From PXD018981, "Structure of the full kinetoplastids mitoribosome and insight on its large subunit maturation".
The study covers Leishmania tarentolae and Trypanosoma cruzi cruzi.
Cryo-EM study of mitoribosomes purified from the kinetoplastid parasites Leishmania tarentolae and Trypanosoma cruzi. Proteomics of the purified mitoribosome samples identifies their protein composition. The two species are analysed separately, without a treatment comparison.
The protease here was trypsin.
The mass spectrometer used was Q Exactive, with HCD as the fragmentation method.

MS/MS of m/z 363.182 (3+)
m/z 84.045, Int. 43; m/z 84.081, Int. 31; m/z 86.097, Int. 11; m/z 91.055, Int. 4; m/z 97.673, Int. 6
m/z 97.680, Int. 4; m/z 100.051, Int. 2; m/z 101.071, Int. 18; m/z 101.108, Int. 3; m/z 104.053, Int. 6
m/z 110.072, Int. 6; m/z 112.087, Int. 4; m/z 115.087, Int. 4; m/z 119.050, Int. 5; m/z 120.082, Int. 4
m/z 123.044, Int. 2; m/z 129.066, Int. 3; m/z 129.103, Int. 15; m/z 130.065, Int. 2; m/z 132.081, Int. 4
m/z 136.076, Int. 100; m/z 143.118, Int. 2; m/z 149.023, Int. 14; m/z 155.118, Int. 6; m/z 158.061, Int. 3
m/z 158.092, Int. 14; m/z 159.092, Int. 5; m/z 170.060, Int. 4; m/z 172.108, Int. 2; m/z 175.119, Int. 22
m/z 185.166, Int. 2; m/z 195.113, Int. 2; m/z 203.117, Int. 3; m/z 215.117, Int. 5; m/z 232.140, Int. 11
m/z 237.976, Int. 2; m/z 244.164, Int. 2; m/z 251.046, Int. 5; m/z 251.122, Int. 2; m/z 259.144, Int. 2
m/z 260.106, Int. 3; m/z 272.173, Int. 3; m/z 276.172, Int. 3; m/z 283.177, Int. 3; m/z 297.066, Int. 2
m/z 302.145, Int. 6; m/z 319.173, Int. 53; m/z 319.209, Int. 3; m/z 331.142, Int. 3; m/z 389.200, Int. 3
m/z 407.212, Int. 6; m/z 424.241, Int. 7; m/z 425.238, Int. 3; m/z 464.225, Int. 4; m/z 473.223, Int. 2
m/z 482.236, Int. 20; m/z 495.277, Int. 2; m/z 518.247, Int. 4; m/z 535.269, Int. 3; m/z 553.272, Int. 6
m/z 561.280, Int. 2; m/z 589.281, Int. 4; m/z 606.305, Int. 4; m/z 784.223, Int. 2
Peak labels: 175.119 (y1), 232.140 (y2), 319.173 (y3), 482.236 (y4), 553.272 (y5), 276.172 (b2), 407.212 (b3), 535.269 (b4), 606.305 (b5), 158.092 (y1-NH3), 215.117 (y2-NH3), 302.145 (y3-NH3), 464.225 (y4-H2O), 259.144 (b2-NH3), 389.200 (b3-H2O), 518.247 (b4-NH3), 589.281 (b5-NH3), 101.108 (a1), 260.106 (internal-MQ), 331.142 (internal-MQA), 84.045 (imm(Q-NH3)), 84.081 (imm(K-NH3)), 101.071 (imm(Q)), 104.053 (imm(M)), 112.087 (imm(R-NH3)), 120.082 (imm(F)), 136.076 (imm(Y))
Candidate: KFMQAYSGR
Confidence: very strong, 99%
Modifications: none
Chemical formula: C48H74N14O13S
Calculated monoisotopic mass: 1086.5280 Da
Explained intensity: 72%
Backbone bonds with an ion: 7 of 8
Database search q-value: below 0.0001
Source protein: Uncharacterized protein (LtaPh_0700700, A0A640K9E5)
Order not shown by the fragments: K1-F2